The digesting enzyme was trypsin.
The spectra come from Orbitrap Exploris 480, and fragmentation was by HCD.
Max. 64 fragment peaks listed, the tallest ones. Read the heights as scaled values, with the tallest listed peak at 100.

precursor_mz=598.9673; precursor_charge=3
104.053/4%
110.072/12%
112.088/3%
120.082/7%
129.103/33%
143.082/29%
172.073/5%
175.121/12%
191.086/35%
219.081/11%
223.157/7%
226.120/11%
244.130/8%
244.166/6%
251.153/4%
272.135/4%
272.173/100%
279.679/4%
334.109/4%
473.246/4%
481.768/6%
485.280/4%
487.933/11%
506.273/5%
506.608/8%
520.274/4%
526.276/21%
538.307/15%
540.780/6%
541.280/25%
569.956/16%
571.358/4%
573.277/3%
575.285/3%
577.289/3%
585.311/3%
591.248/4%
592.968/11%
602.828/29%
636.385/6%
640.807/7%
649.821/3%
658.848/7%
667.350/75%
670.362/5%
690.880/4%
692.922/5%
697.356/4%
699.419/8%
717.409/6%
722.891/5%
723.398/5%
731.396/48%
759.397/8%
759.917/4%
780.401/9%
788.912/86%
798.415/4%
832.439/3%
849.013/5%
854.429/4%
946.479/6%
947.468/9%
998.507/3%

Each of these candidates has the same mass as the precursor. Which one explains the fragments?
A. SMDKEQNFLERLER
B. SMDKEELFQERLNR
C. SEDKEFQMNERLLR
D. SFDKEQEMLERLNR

Choose B, SMDKEELFQERLNR. Tally of matched b and y ions: 10 for A, 12 for B, 2 for C and 3 for D.

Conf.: confident
Peak assignments:
* 175.121 = y1
* 279.679 = y4^2
* 481.768 = y7^2
* 538.307 = y8^2
* 602.828 = y9^2
* 667.350 = y10^2
* 731.396 = y11^2
* 487.933 = y11^3
* 788.912 = y12^2
* 526.276 = y12^3
* 854.429 = y13^2
* 569.956 = y13^3
* 219.081 = b2
* 334.109 = b3
* 591.248 = b5
* 272.135 = y2-NH3
* 670.362 = y5-NH3
* 722.891 = y11-NH3^2
* 780.401 = y12-NH3^2
* 191.086 = a2
* 592.968 = prec-H2O^3
* 244.130 = internal DK
* 104.053 = immonium M
* 112.088 = immonium R-NH3
* 120.082 = immonium F
* 723.398 = y11-NH3^2 iso1